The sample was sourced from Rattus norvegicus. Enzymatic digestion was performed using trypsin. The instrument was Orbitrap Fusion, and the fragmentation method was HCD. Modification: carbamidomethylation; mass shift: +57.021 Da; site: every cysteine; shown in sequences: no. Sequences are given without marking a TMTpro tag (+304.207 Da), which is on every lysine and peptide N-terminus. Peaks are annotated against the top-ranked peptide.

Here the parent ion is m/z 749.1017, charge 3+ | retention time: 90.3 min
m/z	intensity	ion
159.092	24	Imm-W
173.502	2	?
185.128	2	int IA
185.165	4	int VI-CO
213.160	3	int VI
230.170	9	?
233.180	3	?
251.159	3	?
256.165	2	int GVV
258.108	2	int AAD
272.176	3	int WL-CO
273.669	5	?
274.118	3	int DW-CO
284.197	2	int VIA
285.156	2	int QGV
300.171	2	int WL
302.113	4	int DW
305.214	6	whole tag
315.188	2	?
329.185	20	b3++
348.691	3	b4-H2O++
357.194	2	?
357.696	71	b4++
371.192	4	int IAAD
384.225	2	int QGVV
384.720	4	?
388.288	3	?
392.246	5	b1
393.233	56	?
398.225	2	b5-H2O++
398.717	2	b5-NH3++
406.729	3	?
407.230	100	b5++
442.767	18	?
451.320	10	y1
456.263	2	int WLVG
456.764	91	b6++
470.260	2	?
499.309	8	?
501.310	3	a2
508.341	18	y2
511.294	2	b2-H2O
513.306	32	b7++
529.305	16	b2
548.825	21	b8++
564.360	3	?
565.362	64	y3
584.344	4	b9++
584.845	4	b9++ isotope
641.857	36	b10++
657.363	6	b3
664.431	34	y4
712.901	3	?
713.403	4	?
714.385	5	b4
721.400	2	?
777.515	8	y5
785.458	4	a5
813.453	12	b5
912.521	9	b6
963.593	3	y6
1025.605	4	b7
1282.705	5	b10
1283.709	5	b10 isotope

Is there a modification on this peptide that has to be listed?
The answer is no.

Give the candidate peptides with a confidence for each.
{"SHQGVVIAADWLVGGK": "99%"}

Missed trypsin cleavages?
None present.

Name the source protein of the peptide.
WD repeat-containing protein 37 (Wdr37, A0ABK0LE87), residues 281 to 296.